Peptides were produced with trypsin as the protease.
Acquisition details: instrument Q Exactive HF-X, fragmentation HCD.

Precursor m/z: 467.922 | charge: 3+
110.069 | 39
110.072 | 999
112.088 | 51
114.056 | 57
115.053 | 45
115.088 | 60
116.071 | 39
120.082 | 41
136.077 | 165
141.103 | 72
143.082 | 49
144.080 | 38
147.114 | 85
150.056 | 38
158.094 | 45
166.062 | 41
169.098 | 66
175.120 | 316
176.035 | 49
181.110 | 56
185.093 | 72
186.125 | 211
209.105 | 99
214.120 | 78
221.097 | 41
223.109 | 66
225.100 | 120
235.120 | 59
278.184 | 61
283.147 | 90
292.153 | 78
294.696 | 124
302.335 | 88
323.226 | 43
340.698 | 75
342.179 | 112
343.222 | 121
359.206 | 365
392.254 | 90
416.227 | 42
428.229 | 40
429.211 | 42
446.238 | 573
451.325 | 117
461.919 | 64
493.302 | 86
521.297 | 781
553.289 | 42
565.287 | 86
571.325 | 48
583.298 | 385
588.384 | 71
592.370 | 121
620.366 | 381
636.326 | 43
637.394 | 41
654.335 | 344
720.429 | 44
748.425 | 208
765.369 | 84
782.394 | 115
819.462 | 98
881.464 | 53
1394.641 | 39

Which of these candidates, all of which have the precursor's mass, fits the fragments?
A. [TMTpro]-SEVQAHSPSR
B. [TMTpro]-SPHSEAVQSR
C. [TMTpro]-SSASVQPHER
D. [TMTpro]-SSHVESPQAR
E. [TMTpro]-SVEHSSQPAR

Which one? A, [TMTpro]-SEVQAHSPSR. Match counts for b and y ions: 13 for A, 2 for B, 2 for C, 2 for D and 4 for E.

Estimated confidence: high, 99%
Annotated peaks: 110.072 = imm(H) | 112.088 = imm(R-NH3) | 158.094 = y1-NH3 | 175.120 = y1 | 181.110 = int(AH-CO) | 185.093 = int(SP) | 209.105 = int(AH) | 225.100 = int(HS) | 283.147 = y5-H2O^2 | 292.153 = y5^2 | 342.179 = y3-NH3 | 359.206 = y3 | 392.254 = b1 | 428.229 = y4-H2O | 429.211 = y4-NH3 | 446.238 = y4 | 461.919 = precursor-H2O^3 | 493.302 = a2 | 521.297 = b2 | 565.287 = y5-H2O | 583.298 = y5 | 592.370 = a3 | 620.366 = b3 | 636.326 = y6-H2O | 654.335 = y6 | 720.429 = a4 | 748.425 = b4 | 765.369 = y7-NH3 | 782.394 = y7 | 819.462 = b5 | 881.464 = y8